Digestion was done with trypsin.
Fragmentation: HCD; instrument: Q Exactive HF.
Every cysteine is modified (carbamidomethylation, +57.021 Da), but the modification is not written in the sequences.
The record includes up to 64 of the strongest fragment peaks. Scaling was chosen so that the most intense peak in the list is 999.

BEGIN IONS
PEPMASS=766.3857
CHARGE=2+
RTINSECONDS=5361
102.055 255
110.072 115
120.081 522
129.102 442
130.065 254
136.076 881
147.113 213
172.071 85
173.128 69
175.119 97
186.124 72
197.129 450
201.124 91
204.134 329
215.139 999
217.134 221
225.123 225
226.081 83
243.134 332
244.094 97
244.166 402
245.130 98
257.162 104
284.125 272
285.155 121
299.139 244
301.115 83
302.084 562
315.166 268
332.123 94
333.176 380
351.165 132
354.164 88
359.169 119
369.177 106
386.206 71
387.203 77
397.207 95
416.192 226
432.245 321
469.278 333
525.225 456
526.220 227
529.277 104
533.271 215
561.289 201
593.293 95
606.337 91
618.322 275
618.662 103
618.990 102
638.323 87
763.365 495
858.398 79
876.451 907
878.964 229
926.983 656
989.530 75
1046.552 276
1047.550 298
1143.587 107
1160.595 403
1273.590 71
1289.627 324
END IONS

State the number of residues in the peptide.
13 amino acid residues.

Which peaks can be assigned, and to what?
- a1, 102.055
- y1-H2O, 129.102
- y1, 147.113
- NG internal, 172.071
- y2-H2O, 186.124
- y2, 204.134
- a2, 215.139
- b2-H2O, 225.123
- EN-H2O internal, 226.081
- b2, 243.134
- EN internal, 244.094
- NGI internal, 285.155
- ENG internal, 301.115
- y3-H2O, 315.166
- W[+15.9949]E internal, 332.123
- y3, 333.176
- b3-H2O, 354.164
- y4, 432.245
- b5-H2O, 525.225
- y5, 561.289
- y6, 763.365
- y7, 876.451
- y8, 989.530
- y9, 1046.552
- y9 isotope, 1047.550
- y10, 1160.595
- y11, 1289.627

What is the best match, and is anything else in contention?
EIENGILW[+15.9949]EVEGK
Est. probability: 0.90

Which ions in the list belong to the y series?
y1, y2, y3, y4, y5, y6, y7, y8, y9, y10 and y11.

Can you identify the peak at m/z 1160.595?
What appears at m/z 1160.595 is y10, namely the last 10 residues (NGILWEVEGK), charge 1+.

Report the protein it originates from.
Translationally-controlled tumor protein 1 (TCTP1, P31265), residues 22 to 34 (not unique: other genes encoding it, 1).